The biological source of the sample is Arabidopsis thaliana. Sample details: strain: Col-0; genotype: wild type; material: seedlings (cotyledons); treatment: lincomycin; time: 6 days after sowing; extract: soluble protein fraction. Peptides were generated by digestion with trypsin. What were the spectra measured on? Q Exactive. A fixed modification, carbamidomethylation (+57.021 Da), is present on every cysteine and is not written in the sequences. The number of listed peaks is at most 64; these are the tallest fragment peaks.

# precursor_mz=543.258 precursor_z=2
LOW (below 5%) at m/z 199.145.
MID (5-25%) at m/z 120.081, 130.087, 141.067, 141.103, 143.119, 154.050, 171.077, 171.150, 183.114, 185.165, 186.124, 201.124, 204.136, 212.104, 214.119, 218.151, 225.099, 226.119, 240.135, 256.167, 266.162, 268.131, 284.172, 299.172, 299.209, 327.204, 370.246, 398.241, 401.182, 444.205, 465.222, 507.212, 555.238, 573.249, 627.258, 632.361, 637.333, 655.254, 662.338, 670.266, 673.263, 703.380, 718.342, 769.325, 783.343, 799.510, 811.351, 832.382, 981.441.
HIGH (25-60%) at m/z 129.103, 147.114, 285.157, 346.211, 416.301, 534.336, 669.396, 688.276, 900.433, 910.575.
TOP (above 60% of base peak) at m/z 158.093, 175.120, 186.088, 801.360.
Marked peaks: {"129.10": "y1-H2O", "130.09": "y1-NH3", "147.11": "y1", "158.09": "a2", "186.09": "b2", "266.16": "y2-H2O", "268.13": "b3-NH3", "284.17": "y2", "285.16": "b3", "370.25": "a4", "398.24": "b4", "401.18": "y6^2", "444.21": "y3", "555.24": "y4-H2O", "573.25": "y4", "670.27": "y5-H2O", "688.28": "y5", "783.34": "y6-H2O", "801.36": "y6", "900.43": "y7"}
Peptide call: NAVLDECHK
Conf.: 0.99
Runners-up: none
Mods: only the fixed ones
Formula: C44H72N14O16S
Intensity explained: 44%
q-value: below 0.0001